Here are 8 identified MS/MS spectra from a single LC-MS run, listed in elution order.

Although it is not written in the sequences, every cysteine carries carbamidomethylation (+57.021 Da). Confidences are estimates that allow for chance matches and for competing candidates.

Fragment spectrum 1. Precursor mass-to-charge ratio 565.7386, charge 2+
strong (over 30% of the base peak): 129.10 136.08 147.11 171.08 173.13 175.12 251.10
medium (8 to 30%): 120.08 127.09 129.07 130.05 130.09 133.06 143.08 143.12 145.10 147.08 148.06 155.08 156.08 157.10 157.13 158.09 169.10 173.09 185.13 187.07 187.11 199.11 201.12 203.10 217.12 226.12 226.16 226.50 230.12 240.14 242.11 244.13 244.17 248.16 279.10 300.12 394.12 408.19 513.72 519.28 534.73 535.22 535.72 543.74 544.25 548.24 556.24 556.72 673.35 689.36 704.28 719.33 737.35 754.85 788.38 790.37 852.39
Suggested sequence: DYDAM(ox)GVDTK
Estimated confidence: 98%
Error: +2.6 ppm; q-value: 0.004
Assignments: y1-H2O 129.10 | y1-NH3 130.09 | Imm-Y 136.08 | y1 147.11 | y2 248.16 | a2 251.10 | b2 279.10 | b3 394.12 | y5 519.28 | prec-H2O^2 556.72 | y7-CH4SO 673.35 | y7-H2O 719.33 | y7 737.35 | y8-CH4SO 788.38 | y8 852.39

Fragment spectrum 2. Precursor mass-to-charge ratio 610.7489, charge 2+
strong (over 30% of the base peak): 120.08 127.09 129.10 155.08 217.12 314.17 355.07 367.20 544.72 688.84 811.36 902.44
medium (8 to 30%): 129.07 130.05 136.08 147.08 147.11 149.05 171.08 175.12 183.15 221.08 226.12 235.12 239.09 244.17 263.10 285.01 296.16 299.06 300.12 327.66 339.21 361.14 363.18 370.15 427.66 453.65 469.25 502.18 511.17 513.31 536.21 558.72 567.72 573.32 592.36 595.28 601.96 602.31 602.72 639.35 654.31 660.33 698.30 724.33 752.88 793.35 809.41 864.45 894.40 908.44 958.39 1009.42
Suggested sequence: FDM(ox)SEYQER
Estimated confidence: 90%
Error: +1.4 ppm; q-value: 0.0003
Assignments: Imm-F 120.08 | Imm-Y 136.08 | y1 175.12 | b2 263.10 | y4 595.28 | y5 724.33 | y6-H2O 793.35 | y6 811.36 | y7-CH4SO 894.40 | y7 958.39 | y8-CH4SO 1009.42

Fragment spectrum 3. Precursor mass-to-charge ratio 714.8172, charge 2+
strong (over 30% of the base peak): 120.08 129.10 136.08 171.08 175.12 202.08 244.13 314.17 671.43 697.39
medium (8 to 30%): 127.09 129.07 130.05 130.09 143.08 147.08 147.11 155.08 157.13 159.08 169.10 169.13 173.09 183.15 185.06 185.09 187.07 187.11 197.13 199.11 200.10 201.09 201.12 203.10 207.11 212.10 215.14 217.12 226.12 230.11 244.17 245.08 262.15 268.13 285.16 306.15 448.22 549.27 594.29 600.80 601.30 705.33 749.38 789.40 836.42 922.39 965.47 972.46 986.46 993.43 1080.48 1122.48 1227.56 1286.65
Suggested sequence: SNFDESSLTGESR
Estimated confidence: 99%
Error: +2.4 ppm; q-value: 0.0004
Assignments: Imm-F 120.08 | y1 175.12 | b2-NH3 185.06 | b2 202.08 | y2 262.15 | y4 448.22 | y5 549.27 | y7 749.38 | y8 836.42 | y9 965.47 | y10 1080.48 | y11 1227.56

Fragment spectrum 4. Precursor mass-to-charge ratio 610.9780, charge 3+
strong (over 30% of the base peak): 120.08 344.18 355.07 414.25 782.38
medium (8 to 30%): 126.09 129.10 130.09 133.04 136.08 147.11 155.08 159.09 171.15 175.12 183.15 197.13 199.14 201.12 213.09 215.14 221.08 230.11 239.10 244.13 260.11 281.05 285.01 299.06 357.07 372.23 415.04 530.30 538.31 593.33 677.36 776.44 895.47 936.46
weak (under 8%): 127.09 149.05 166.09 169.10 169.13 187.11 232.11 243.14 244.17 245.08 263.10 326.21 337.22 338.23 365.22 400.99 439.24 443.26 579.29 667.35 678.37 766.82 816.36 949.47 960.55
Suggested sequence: RAPGGVEDICVFSAGPAK
Estimated confidence: 99%
Error: +1.5 ppm; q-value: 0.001
Assignments: Imm-F 120.08 | y1-H2O 129.10 | y1-NH3 130.09 | Imm-C(cam) 133.04 | y1 147.11 | y2-NH3 201.12 | y4 372.23 | b5 439.24 | y5 443.26 | y6 530.30 | b6 538.31 | b7 667.35 | y7 677.36 | y8 776.44 | b8 782.38 | b9 895.47 | y9 936.46

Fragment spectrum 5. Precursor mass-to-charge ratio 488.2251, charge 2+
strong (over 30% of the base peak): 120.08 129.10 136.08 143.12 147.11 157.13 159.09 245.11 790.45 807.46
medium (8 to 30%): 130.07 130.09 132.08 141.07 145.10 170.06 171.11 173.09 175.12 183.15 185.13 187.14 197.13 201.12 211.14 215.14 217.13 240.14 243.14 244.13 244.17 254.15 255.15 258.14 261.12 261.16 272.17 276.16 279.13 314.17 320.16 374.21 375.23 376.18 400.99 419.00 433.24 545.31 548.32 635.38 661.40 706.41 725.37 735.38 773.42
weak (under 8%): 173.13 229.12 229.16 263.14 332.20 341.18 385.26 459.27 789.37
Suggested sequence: WSFM(ox)NFK
Estimated confidence: 90%
Error: +3.7 ppm; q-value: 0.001
Assignments: Imm-F 120.08 | y1-H2O 129.10 | y1-NH3 130.09 | y1 147.11 | Imm-W 159.09 | y6-CH4SO 725.37 | y6 789.37

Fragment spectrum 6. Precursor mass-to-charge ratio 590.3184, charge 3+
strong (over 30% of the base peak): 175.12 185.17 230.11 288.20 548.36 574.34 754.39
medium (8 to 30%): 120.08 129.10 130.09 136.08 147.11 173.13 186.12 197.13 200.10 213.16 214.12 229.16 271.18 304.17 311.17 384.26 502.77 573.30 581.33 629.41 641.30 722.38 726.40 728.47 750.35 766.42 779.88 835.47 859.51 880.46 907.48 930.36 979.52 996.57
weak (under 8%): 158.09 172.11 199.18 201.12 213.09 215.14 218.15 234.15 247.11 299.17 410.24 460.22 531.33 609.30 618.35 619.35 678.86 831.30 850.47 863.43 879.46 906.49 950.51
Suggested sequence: AHEIQGNLAILNSFNK
Estimated confidence: 90%
Error: +3.7 ppm; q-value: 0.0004
Assignments: Imm-F 120.08 | y1-H2O 129.10 | y1-NH3 130.09 | y1 147.11 | y5 609.30 | y6 722.38 | b7 750.35 | y7 835.47 | b8 863.43 | y8 906.49

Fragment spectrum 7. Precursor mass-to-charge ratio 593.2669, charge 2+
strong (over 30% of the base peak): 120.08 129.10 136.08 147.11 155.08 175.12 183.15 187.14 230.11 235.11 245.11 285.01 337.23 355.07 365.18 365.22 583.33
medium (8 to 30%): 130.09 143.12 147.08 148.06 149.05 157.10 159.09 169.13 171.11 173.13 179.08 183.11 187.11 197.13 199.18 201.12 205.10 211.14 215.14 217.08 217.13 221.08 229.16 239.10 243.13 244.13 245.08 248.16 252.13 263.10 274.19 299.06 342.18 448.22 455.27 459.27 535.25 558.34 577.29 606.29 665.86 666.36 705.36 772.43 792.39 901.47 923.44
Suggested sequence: DFM(ox)AVASWDK
Estimated confidence: 99%
Error: +1.7 ppm; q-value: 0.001
Assignments: Imm-F 120.08 | y1-H2O 129.10 | y1-NH3 130.09 | y1 147.11 | Imm-W 159.09 | a2 235.11 | y2-H2O 244.13 | y2-NH3 245.11 | b2 263.10 | y3 448.22 | y4 535.25 | y5 606.29 | y6 705.36 | y8 923.44

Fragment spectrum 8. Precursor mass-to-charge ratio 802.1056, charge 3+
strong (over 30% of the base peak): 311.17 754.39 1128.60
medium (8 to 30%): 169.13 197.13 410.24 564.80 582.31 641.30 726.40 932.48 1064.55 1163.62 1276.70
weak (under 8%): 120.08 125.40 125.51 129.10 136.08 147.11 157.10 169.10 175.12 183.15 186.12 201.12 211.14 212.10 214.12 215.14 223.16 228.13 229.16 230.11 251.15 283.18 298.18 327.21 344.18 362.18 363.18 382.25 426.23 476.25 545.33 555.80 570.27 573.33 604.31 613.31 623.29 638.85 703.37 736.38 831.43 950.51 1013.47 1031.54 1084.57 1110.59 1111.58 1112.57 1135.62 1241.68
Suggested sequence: HLGFDAIPVNVVPVTQVQSVER
Estimated confidence: 90%
Error: +1.6 ppm; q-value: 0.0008
Assignments: Imm-F 120.08 | y1 175.12 | a2 223.16 | b2 251.15 | int(PVT) 298.18 | int(PVN) 311.17 | int(PVNV) 410.24 | b5 570.27 | b11^2 582.31 | a6 613.31 | b6-H2O 623.29 | b6 641.30 | a7 726.40 | b7-H2O 736.38 | b7 754.39 | b9 950.51 | b10 1064.55 | a11 1135.62 | b11 1163.62 | y11 1241.68

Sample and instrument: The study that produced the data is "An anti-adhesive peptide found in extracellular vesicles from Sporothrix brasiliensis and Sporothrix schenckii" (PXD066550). The sample material stems from Sporothrix sp. For digestion, trypsin was used. Note that the data were acquired on Orbitrap Exploris 480 with HCD fragmentation.